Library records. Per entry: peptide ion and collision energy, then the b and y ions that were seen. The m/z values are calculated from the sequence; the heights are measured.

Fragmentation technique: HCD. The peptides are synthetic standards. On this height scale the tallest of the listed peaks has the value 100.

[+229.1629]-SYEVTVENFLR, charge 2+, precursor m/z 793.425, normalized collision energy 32
m/z 175.119 | intensity 100.0 | id y1
m/z 288.203 | intensity 14.0 | id y2
m/z 317.202 | intensity 54.0 | id b1
m/z 435.271 | intensity 9.0 | id y3
m/z 480.266 | intensity 27.0 | id b2
m/z 549.314 | intensity 76.0 | id y4
m/z 609.308 | intensity 80.0 | id b3
m/z 678.357 | intensity 9.0 | id y5
m/z 708.377 | intensity 58.0 | id b4
m/z 777.425 | intensity 16.0 | id y6
m/z 809.424 | intensity 58.0 | id b5
m/z 878.473 | intensity 50.0 | id y7
m/z 908.493 | intensity 50.0 | id b6
m/z 977.541 | intensity 61.0 | id y8
m/z 1037.535 | intensity 77.0 | id b7
m/z 1106.584 | intensity 40.0 | id y9
m/z 1151.578 | intensity 54.0 | id b8
m/z 1269.647 | intensity 51.0 | id y10
m/z 1298.647 | intensity 29.0 | id b9
m/z 1411.731 | intensity 32.0 | id b10

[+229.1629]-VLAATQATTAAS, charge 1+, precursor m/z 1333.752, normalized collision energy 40
m/z 329.239 | intensity 100.0 | id b1
m/z 442.323 | intensity 93.0 | id b2
m/z 513.360 | intensity 91.0 | id b3
m/z 584.397 | intensity 47.0 | id b4
m/z 685.445 | intensity 19.0 | id b5
m/z 813.503 | intensity 13.0 | id b6
m/z 884.540 | intensity 5.0 | id b7
m/z 985.588 | intensity 2.0 | id b8

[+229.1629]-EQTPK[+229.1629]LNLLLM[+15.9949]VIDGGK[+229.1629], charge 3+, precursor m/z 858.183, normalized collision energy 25
m/z 376.276 | intensity 13.3 | id y1
m/z 433.297 | intensity 13.3 | id y2
m/z 490.319 | intensity 60.0 | id y3
m/z 578.361 | intensity 6.7 | id b6²⁺
m/z 588.319 | intensity 6.7 | id b3
m/z 605.346 | intensity 53.3 | id y4
m/z 635.382 | intensity 6.7 | id b7²⁺
m/z 691.924 | intensity 20.0 | id b8²⁺
m/z 718.430 | intensity 53.3 | id y5
m/z 748.466 | intensity 53.3 | id b9²⁺
m/z 805.008 | intensity 60.0 | id b10²⁺
m/z 817.498 | intensity 26.7 | id y6
m/z 878.526 | intensity 53.3 | id b11²⁺
m/z 928.060 | intensity 73.3 | id b12²⁺
m/z 964.534 | intensity 20.0 | id y7
m/z 984.602 | intensity 60.0 | id b13²⁺
m/z 993.115 | intensity 13.3 | id y14²⁺
m/z 1042.115 | intensity 100.0 | id b14²⁺
m/z 1042.630 | intensity 80.0 | id b5
m/z 1077.618 | intensity 13.3 | id y8
m/z 1099.137 | intensity 6.7 | id b16²⁺

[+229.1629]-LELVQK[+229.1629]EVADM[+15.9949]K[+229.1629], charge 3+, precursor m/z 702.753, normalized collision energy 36
m/z 343.254 | intensity 23.1 | id b1
m/z 376.276 | intensity 15.4 | id y1
m/z 472.297 | intensity 38.5 | id b2
m/z 523.311 | intensity 23.1 | id y2
m/z 585.381 | intensity 53.9 | id b3
m/z 649.908 | intensity 61.5 | id b7²⁺
m/z 684.449 | intensity 23.1 | id b4
m/z 699.442 | intensity 38.5 | id b8²⁺
m/z 709.375 | intensity 7.7 | id y4
m/z 734.961 | intensity 23.1 | id b9²⁺
m/z 792.474 | intensity 100.0 | id b10²⁺
m/z 812.508 | intensity 15.4 | id b5
m/z 882.503 | intensity 7.7 | id y11²⁺

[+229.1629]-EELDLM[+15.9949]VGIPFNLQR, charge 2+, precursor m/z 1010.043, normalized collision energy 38
m/z 175.119 | intensity 29.0 | id y1
m/z 303.178 | intensity 7.0 | id y2
m/z 359.213 | intensity 35.0 | id b1
m/z 416.262 | intensity 6.0 | id y3
m/z 444.259 | intensity 7.0 | id y7²⁺
m/z 488.255 | intensity 52.0 | id b2
m/z 530.305 | intensity 5.0 | id y4
m/z 601.339 | intensity 19.0 | id b3
m/z 677.373 | intensity 3.0 | id y5
m/z 716.366 | intensity 100.0 | id b4
m/z 774.426 | intensity 42.0 | id y6
m/z 829.450 | intensity 29.0 | id b5
m/z 887.510 | intensity 6.0 | id y7
m/z 944.531 | intensity 17.0 | id y8
m/z 976.486 | intensity 6.0 | id b6
m/z 1043.600 | intensity 12.0 | id y9
m/z 1075.554 | intensity 2.0 | id b7
m/z 1132.576 | intensity 5.0 | id b8
m/z 1245.660 | intensity 3.0 | id b9

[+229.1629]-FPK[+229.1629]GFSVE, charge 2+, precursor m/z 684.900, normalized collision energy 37
m/z 148.060 | intensity 4.0 | id y1
m/z 247.129 | intensity 3.0 | id y2
m/z 377.239 | intensity 76.0 | id b1
m/z 444.789 | intensity 11.0 | id b4²⁺
m/z 474.291 | intensity 5.0 | id b2
m/z 496.784 | intensity 5.0 | id y7²⁺
m/z 518.323 | intensity 30.0 | id b5²⁺
m/z 561.839 | intensity 75.0 | id b6²⁺
m/z 611.373 | intensity 29.0 | id b7²⁺
m/z 895.509 | intensity 7.0 | id y6
m/z 992.561 | intensity 100.0 | id y7
m/z 1035.639 | intensity 3.0 | id b5

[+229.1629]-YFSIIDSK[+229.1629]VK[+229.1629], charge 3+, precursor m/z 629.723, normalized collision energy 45
m/z 376.276 | intensity 85.0 | id y1
m/z 393.234 | intensity 100.0 | id b1
m/z 416.805 | intensity 4.0 | id y3²⁺
m/z 460.321 | intensity 56.0 | id y4²⁺
m/z 475.344 | intensity 47.0 | id y2
m/z 517.834 | intensity 7.0 | id y5²⁺
m/z 540.302 | intensity 54.0 | id b2
m/z 574.376 | intensity 8.0 | id y6²⁺
m/z 627.334 | intensity 95.0 | id b3
m/z 630.918 | intensity 3.0 | id y7²⁺
m/z 674.434 | intensity 8.0 | id y8²⁺
m/z 706.913 | intensity 4.0 | id b8²⁺
m/z 740.418 | intensity 38.0 | id b4
m/z 747.968 | intensity 6.0 | id y9²⁺
m/z 756.447 | intensity 1.0 | id b9²⁺
m/z 832.602 | intensity 4.0 | id y3
m/z 853.502 | intensity 16.0 | id b5
m/z 919.634 | intensity 16.0 | id y4
m/z 968.529 | intensity 39.0 | id b6
m/z 1034.661 | intensity 14.0 | id y5
m/z 1055.561 | intensity 7.0 | id b7
m/z 1147.745 | intensity 9.0 | id y6
m/z 1260.829 | intensity 2.0 | id y7
m/z 1347.861 | intensity 3.0 | id y8

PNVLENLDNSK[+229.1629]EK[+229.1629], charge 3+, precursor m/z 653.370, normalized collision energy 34
m/z 212.103 | intensity 100.0 | id b2
m/z 311.171 | intensity 54.0 | id b3
m/z 376.276 | intensity 18.0 | id y1
m/z 424.255 | intensity 7.0 | id b4
m/z 431.792 | intensity 5.0 | id y3²⁺
m/z 475.308 | intensity 7.0 | id y4²⁺
m/z 505.318 | intensity 7.0 | id y2
m/z 532.329 | intensity 48.0 | id y5²⁺
m/z 553.298 | intensity 4.0 | id b5
m/z 589.843 | intensity 37.0 | id y6²⁺
m/z 646.385 | intensity 33.0 | id y7²⁺
m/z 667.341 | intensity 2.0 | id b6
m/z 703.406 | intensity 63.0 | id y8²⁺
m/z 767.927 | intensity 82.0 | id y9²⁺
m/z 824.470 | intensity 69.0 | id y10²⁺
m/z 874.004 | intensity 29.0 | id y11²⁺
m/z 931.025 | intensity 16.0 | id y12²⁺
m/z 1178.678 | intensity 3.0 | id y6